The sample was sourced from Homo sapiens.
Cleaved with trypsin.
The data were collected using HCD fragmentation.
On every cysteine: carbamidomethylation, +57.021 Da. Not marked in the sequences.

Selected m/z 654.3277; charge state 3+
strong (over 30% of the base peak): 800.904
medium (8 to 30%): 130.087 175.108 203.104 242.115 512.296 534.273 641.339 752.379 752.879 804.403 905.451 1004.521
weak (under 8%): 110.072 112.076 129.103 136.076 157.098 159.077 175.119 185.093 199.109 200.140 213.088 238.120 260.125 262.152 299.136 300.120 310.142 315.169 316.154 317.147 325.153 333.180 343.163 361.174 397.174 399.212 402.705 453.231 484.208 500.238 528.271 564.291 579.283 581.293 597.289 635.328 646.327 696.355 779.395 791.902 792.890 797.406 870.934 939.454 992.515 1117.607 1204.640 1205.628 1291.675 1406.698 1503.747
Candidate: TTGTPPDSSLVTYELHSR
Assignment confidence: high
Molecular formula: C84H133N23O31 | Theoretical neutral mass: 1959.9538 Da | Mass error: +3.8 ppm | Matched intensity: 80% | Backbone bonds with an ion: 16 of 17 | Source protein: Dynactin subunit 2 (DCTN2, Q13561) | Taxon: Homo sapiens | Measured neutral mass: 1959.961 Da
Labelled peaks: y1+ +R = 175.12; y2+ +S = 262.15; y3+ +H = 399.21; y4+ +L = 512.30; y5+ +E = 641.34; y6+ +Y = 804.40; y6++ = 402.71; y7+ +T = 905.45; y7++ = 453.23; y8+ +V = 1004.52; y9+ +L = 1117.61; y10+ +S = 1204.64; y11+ +S = 1291.68; y12+ +D = 1406.70; y13+ +P = 1503.75; y13++ = 752.38; y14++ +P = 800.90; b2+ +TT = 203.10; b3+ +G = 260.13; b4+ +T = 361.17; y14-H2O++ = 791.90; y16-H2O++ = 870.93; b2-H2O+ = 185.09; b3-H2O+ = 242.12; b4-H2O+ = 343.16; b10-H2O+ = 939.45; a2+ = 175.11; a4+ = 333.18; int(TG) = 159.08; int(TP) = 199.11; int(PD) = 213.09; int(PDS) = 300.12; int(PPD) = 310.14; int(PPDS) = 397.17; int(PPDSS) = 484.21; int(PDSSL) = 500.24; int(PPDSSL) = 597.29; immonium H = 110.07; immonium Y = 136.08; y13++ iso1 = 752.88